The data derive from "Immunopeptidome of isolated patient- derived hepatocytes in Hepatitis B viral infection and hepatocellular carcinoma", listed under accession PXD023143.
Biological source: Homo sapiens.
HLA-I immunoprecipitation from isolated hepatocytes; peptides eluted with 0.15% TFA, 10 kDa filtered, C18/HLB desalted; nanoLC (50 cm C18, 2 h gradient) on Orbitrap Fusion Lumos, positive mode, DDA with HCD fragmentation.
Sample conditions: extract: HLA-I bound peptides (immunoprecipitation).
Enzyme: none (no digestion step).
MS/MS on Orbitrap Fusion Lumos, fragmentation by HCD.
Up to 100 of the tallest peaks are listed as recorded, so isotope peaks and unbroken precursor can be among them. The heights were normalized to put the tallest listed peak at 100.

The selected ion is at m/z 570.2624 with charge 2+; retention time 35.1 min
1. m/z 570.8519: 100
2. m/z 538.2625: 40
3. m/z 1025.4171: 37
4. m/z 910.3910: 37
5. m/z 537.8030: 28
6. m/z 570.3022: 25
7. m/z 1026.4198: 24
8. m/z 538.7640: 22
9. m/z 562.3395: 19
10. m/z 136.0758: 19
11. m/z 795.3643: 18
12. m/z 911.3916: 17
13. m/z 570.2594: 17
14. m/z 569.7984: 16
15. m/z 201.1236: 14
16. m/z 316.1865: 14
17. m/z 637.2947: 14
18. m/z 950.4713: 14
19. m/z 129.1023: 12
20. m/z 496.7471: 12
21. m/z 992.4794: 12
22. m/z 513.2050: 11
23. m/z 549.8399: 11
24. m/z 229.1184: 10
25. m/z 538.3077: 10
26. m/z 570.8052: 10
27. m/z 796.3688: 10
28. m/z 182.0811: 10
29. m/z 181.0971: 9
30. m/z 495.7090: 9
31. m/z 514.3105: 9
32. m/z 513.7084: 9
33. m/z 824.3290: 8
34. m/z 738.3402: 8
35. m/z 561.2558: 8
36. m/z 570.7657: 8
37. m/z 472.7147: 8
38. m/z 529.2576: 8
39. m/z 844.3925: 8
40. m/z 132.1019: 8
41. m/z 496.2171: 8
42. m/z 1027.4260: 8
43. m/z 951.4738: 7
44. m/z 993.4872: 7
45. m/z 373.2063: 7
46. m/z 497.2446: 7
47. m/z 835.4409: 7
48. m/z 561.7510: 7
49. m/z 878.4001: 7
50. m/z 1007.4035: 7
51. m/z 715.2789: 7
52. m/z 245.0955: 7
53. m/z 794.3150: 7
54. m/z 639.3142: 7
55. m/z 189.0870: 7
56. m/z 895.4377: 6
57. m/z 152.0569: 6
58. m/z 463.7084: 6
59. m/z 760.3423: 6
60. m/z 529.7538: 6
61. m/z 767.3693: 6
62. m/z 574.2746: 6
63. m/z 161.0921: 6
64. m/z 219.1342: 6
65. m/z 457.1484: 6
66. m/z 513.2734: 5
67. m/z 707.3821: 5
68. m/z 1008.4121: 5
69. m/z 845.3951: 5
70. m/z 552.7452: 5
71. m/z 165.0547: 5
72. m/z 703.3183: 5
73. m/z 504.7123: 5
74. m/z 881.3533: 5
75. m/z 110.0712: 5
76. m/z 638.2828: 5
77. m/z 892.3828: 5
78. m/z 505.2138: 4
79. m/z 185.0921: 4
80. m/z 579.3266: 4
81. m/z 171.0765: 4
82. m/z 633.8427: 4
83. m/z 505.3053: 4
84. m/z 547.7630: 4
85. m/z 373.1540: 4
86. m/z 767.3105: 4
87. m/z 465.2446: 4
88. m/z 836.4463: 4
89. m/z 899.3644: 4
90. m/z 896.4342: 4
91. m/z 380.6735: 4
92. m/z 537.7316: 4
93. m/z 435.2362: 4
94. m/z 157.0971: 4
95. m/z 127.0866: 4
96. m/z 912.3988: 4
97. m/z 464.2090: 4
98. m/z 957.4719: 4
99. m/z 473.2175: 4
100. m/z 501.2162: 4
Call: M[+15.9949]PQQHEGPSL (prob. 0.99)
Modified residues: oxidation on M1 | Elemental formula: C47H74N14O17S | Calculated monoisotopic mass: 1138.5077 Da | Precursor error: +2.2 ppm | Matched intensity: 30% | Backbone bonds with an ion: 9 of 9 | Protein: Rabenosyn-5 (RBSN, Q9H1K0)
Peak annotations:
110.0712  imm(H)
132.1019  y1
181.0971  b2-CH4SO
201.1236  y2-H2O
219.1342  y2
245.0955  b2
316.1865  y3
373.1540  b3
373.2063  y4
473.2175  a4
495.7090  b9-H2O^2
496.7471  y9^2
497.2446  y9^2 iso1
501.2162  b4
504.7123  b9^2
505.2138  b9^2 iso1
538.2625  precursor-CH4SO^2
538.7640  precursor-CH4SO^2 iso1
561.2558  precursor-H2O^2
570.2594  precursor^2
570.7657  precursor^2 iso1
574.2746  b5-CH4SO
638.2828  b5
639.3142  y6
703.3183  b6-CH4SO
760.3423  b7-CH4SO
767.3105  b6
767.3693  y7
824.3290  b7
878.4001  y8-NH3
895.4377  y8
896.4342  y8 iso1
992.4794  y9
993.4872  y9 iso1
Probably mixed in: TSDQQRQLY, 2+, precursor 569.78. Ions: y1 182.0811, b2 189.0870, y4 579.3266, y5 707.3821, y6 835.4409, b7 844.3925, y7 950.4713, b8 957.4719